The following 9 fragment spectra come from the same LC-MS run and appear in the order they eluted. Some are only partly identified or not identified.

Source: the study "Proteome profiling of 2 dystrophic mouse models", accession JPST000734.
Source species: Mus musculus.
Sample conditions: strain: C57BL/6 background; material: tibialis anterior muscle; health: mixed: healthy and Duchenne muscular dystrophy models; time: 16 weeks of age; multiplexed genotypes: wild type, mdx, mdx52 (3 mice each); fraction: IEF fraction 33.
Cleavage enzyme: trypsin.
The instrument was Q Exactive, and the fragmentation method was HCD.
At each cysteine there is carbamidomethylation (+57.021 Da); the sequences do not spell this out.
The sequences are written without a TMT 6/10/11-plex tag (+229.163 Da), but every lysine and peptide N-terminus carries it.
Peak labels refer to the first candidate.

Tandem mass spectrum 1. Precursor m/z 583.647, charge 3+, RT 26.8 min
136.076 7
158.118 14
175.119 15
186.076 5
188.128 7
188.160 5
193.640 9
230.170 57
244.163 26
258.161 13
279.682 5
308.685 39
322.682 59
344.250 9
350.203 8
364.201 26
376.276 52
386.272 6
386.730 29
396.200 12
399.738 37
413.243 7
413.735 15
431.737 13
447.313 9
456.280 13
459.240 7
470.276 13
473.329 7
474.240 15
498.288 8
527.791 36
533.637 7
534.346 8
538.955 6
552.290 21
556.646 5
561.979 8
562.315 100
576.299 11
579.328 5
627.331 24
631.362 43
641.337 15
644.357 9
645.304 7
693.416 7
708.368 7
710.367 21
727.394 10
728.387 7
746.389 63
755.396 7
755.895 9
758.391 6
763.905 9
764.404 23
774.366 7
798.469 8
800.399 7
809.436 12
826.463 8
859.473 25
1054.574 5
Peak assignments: b1++ = 193.640, tag ion = 230.170, b2++ = 258.161, b3++ = 322.682, y1 = 376.276, b1 = 386.272, b4++ = 396.200, y2 = 447.313, b2-NH3 = 498.288, y3 = 534.346, prec-CH4SO+++ = 562.315, b3-NH3 = 627.331, y4 = 631.362, b3 = 644.357, b4-CH4SO = 727.394, y5 = 746.389, b4-NH3 = 774.366, b5-CH4SO = 826.463, y6 = 859.473, b7-CH4SO = 1054.574
Possible peptides:
- REEM(ox)VLDD(-h2o)SAK (prob. 0.85)
Modifications: oxidation on M4 and dehydration on D8
Bond coverage: 10 of 10
Neutral mass: 1747.919 Da

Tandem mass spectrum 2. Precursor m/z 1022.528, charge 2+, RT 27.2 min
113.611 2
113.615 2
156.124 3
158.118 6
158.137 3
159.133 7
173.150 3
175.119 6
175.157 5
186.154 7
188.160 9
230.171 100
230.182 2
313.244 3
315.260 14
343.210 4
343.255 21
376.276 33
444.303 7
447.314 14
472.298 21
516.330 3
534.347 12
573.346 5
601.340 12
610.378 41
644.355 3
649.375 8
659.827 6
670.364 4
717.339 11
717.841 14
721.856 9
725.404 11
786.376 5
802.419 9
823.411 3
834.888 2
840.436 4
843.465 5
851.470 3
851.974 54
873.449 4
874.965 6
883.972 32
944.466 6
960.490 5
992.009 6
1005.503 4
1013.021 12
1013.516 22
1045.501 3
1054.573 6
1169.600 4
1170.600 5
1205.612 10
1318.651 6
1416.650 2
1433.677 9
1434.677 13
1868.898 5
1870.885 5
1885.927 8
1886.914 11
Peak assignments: tag ion = 230.171, a1 = 315.260, b1 = 343.255, y1 = 376.276, a2 = 444.303, y2 = 447.314, b2 = 472.298, a3 = 573.346, b3 = 601.340, y3 = 610.378, b10++ = 659.827, b4-H2O = 670.364, b11++ = 717.339, b11++ isotope = 717.841, y11++ = 721.856, y4 = 725.404, y12++ = 786.376, b5 = 802.419, y5-NH3 = 823.411, y5 = 840.436, b6 = 873.449, b7 = 960.490, prec-H2O++ = 1013.021, prec-NH3++ = 1013.516, y8 = 1170.600, b10 = 1318.651, b11-NH3 = 1416.650, b11 = 1433.677, b11 isotope = 1434.677
Possible peptides:
- LEESNASSRDDYAK at M+1 (prob. 0.99)
Modifications: only the fixed ones
Bond coverage: 11 of 13
Neutral mass: 2043.041 Da (M+1 peak)

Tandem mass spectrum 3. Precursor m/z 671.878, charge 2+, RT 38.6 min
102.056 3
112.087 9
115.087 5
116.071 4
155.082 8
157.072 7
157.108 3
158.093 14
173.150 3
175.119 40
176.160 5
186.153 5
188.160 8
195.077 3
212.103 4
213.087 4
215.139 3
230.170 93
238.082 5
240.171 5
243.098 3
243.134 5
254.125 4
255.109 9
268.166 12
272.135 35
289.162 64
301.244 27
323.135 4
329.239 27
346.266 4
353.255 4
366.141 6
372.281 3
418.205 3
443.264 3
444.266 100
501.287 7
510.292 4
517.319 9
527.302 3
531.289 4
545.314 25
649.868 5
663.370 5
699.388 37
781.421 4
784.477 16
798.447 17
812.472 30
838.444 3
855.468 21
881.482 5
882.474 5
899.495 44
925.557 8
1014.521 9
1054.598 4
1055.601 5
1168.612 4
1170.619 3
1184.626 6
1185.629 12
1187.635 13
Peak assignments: imm. E = 102.056, imm. R-NH3 = 112.087, internal PG = 155.082, y1-H2O = 157.108, y1-NH3 = 158.093, y1 = 175.119, internal IE-CO = 215.139, tag ion = 230.170, internal IE = 243.134, internal PGI = 268.166, y2-NH3 = 272.135, y2 = 289.162, a1 = 301.244, b1 = 329.239, y3 = 418.205, b2 = 444.266, internal PGIIE = 510.292, a3 = 517.319, b3-H2O = 527.302, y4 = 531.289, b3 = 545.314, prec-NH3++ = 663.370, b5 = 699.388, y7-NH3 = 781.421, a6 = 784.477, y7 = 798.447, b6 = 812.472, y8-H2O = 881.482, y8-NH3 = 882.474, y8 = 899.495, b7 = 925.557, y9 = 1014.521, b8 = 1054.598, b8 isotope = 1055.601
Possible peptides:
- VDTPGIIENR (prob. 0.99)
Modifications: only the fixed ones
Bond coverage: 8 of 9
Neutral mass: 1341.741 Da

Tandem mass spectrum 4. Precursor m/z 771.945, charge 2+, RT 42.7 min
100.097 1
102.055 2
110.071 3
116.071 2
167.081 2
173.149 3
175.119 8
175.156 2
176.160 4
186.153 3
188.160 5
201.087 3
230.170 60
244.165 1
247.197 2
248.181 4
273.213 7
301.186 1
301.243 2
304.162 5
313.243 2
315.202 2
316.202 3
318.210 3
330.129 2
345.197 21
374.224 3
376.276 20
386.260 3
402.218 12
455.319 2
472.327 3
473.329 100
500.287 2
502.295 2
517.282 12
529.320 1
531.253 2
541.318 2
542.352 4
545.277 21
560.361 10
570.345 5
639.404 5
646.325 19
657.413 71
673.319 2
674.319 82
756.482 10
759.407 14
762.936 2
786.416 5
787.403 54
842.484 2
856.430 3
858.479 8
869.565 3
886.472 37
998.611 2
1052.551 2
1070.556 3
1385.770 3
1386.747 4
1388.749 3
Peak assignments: imm. E = 102.055, internal GE(me) = 201.087, tag ion = 230.170, internal GE(me)E = 330.129, b1 = 345.197, a2 = 374.224, y1 = 376.276, b2 = 402.218, y2-H2O = 455.319, y2 = 473.329, a3 = 517.282, y3-H2O = 542.352, b3 = 545.277, y3 = 560.361, y4-H2O = 639.404, a4 = 646.325, y4 = 657.413, b4 = 674.319, y5 = 756.482, a5 = 759.407, prec-H2O++ = 762.936, b5 = 787.403, a6 = 858.479, y6 = 869.565, b6 = 886.472, y7 = 998.611, b8-H2O = 1052.551, b8 = 1070.556
Possible peptides:
- DGE(me)EIVPSPK (prob. 0.90)
Modifications: methylation on E3
Bond coverage: 9 of 9
Neutral mass: 1541.875 Da

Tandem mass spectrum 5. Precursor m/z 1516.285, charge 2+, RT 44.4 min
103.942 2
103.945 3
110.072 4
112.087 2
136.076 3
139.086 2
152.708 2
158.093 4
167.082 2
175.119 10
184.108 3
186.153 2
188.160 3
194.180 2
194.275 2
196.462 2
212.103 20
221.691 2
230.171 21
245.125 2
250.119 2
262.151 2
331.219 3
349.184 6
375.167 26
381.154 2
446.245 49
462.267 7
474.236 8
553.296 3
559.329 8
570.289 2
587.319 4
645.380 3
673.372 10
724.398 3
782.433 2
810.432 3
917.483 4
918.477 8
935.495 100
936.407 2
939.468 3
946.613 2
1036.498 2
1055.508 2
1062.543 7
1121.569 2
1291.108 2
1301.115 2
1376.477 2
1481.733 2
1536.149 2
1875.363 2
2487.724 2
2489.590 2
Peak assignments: imm. H = 110.072, imm. R-NH3 = 112.087, imm. Y = 136.076, y1-NH3 = 158.093, y1 = 175.119, internal PN-CO = 184.108, internal PN = 212.103, tag ion = 230.171, y2-NH3 = 245.125, y2 = 262.151, b1 = 331.219, y3 = 349.184, internal PNY = 375.167, internal NHE = 381.154, b2 = 446.245, y4 = 462.267, internal PNYV = 474.236, b3 = 559.329, internal PNYVL = 587.319, a4 = 645.380, b4 = 673.372, y6 = 724.398, a5 = 782.433, b5 = 810.432, y8-H2O = 917.483, y8 = 935.495, b6 = 939.468, b7-NH3 = 1036.498
Possible peptides:
- TDLNHENLKGGDDLDPNYVLSSR at M+1 (prob. 0.99)
Modifications: only the fixed ones
Bond coverage: 12 of 22
Neutral mass: 3030.555 Da (M+1 peak)

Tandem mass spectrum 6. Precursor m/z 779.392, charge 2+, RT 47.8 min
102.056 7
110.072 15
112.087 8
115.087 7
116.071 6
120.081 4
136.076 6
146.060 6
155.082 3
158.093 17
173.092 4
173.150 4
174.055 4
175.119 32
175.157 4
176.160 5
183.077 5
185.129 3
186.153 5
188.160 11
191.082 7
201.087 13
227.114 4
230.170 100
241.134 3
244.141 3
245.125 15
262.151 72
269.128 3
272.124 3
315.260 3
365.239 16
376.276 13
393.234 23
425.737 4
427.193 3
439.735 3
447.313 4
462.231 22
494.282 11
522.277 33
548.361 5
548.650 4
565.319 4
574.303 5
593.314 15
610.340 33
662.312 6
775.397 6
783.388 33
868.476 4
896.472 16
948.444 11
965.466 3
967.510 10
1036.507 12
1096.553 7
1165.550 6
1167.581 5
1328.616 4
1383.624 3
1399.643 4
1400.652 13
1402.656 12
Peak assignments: imm. E = 102.056, imm. R-NH3 = 112.087, imm. Y = 136.076, y1-NH3 = 158.093, internal EA-CO = 173.092, y1 = 175.119, internal EA-H2O = 183.077, internal LA = 185.129, internal EA = 201.087, tag ion = 230.170, y2-H2O = 244.141, y2-NH3 = 245.125, y2 = 262.151, internal AEA = 272.124, a1 = 365.239, b1 = 393.234, y4 = 462.231, a2 = 494.282, b2 = 522.277, a3 = 565.319, b3 = 593.314, y6 = 662.312, y7 = 775.397, b4 = 783.388, a5 = 868.476, b5 = 896.472, y8-NH3 = 948.444, y8 = 965.466, b6 = 967.510, y9 = 1036.507, b7 = 1096.553, y10 = 1165.550, b8 = 1167.581
Possible peptides:
- YEAW(kyn)LAEAESR (prob. 0.90)
Modifications: oxidation to kynurenine on W4
Bond coverage: 10 of 10
Neutral mass: 1556.769 Da

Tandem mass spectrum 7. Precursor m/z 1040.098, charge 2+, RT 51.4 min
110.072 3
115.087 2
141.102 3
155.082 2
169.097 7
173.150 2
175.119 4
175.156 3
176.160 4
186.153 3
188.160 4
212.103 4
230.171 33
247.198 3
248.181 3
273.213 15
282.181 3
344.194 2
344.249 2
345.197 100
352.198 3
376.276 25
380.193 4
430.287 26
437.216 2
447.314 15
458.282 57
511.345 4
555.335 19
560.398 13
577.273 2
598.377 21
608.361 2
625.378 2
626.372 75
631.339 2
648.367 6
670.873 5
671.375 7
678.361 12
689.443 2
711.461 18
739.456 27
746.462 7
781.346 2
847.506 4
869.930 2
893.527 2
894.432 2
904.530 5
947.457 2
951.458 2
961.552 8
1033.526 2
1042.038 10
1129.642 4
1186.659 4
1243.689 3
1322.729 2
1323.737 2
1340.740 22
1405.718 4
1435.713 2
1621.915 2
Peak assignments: internal PA-CO = 141.102, internal PG = 155.082, internal PA = 169.097, internal PGG = 212.103, tag ion = 230.171, internal LPA = 282.181, b1 = 345.197, y1 = 376.276, internal PGGPA = 380.193, a2 = 430.287, internal PGGPAG = 437.216, y2 = 447.314, b2 = 458.282, b3 = 555.335, y3 = 560.398, a4 = 598.377, b4-H2O = 608.361, b4 = 626.372, y13++ = 670.873, y13++ isotope = 671.375, y4 = 689.443, a5 = 711.461, b5 = 739.456, y5 = 746.462, y6 = 847.506, b7 = 893.527, y7 = 904.530, y8 = 961.552, y10 = 1129.642, y11 = 1186.659, y12 = 1243.689, y13-H2O = 1322.729, y13-H2O isotope = 1323.737, y13 = 1340.740, y16 = 1621.915
Possible peptides:
- DLPALPGGPAGGTGELAK (prob. 0.99)
Modifications: only the fixed ones
Bond coverage: 16 of 17
Neutral mass: 2078.181 Da

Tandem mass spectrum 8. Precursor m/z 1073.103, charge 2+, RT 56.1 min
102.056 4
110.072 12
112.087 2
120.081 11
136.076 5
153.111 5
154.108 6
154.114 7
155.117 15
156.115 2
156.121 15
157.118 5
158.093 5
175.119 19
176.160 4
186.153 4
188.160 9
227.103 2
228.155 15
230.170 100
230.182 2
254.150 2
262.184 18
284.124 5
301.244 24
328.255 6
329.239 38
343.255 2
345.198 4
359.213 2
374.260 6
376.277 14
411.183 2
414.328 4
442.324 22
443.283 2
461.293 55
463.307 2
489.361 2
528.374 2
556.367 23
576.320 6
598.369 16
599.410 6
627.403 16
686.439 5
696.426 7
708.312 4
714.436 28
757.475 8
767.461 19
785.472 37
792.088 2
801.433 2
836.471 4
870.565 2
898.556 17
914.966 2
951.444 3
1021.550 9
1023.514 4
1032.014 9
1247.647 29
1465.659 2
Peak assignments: imm. E = 102.056, imm. Y = 136.076, internal PE = 227.103, tag ion = 230.170, internal PEG = 284.124, a1 = 301.244, b1 = 329.239, y1 = 376.277, a2 = 414.328, b2 = 442.324, y2 = 463.307, a3 = 528.374, b3 = 556.367, a4 = 599.410, b4 = 627.403, a5 = 686.439, b5-H2O = 696.426, b5 = 714.436, a6 = 757.475, b6-H2O = 767.461, b6 = 785.472, y5 = 836.471, a7 = 870.565, b7 = 898.556, y7 = 1021.550, y9 = 1247.647
Possible peptides:
- VLNASAIPEGQYID(-h2o)SK (prob. 0.80)
- VLNASAIPEGQYIDS(-h2o)K (prob. 0.05)
Neutral mass: 2144.191 Da

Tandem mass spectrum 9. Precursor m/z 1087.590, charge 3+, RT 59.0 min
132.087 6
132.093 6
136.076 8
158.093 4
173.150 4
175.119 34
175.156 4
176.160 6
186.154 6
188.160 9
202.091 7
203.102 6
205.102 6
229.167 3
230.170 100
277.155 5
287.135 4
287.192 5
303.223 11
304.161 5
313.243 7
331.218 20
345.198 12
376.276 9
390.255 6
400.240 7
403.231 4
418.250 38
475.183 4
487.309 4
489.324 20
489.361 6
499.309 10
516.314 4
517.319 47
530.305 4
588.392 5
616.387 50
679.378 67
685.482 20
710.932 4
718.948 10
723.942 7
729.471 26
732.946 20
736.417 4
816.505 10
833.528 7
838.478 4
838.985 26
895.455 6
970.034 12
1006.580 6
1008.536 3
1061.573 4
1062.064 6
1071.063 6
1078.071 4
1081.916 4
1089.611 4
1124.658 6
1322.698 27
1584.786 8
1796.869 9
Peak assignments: imm. Y = 136.076, y1-NH3 = 158.093, y1 = 175.119, tag ion = 230.170, internal YL = 277.155, y2-NH3 = 287.135, a1 = 303.223, y2 = 304.161, b1 = 331.218, a2 = 390.255, b2-H2O = 400.240, y3 = 403.231, b2 = 418.250, internal PDFD = 475.183, a3 = 489.324, b3-H2O = 499.309, y4 = 516.314, b3 = 517.319, a4 = 588.392, b4 = 616.387, y5 = 679.378, b9-H2O++ = 723.942, b5 = 729.471, b9++ = 732.946, internal SW(kyn)TK = 736.417, b6 = 816.505, b11++ = 838.985, y7 = 895.455, b13++ = 970.034, b7 = 1006.580, y8 = 1008.536, b16-H2O++ = 1061.573, b16-NH3++ = 1062.064, prec-NH3+++ = 1081.916, b8-H2O = 1089.611, y12 = 1322.698, y14 = 1584.786, y16 = 1796.869
Possible peptides:
- TSVVLSW(kyn)TKPDFDGGSIITDYLVER (prob. 0.90)
Modifications: oxidation to kynurenine on W7
Bond coverage: 17 of 24
Neutral mass: 3259.748 Da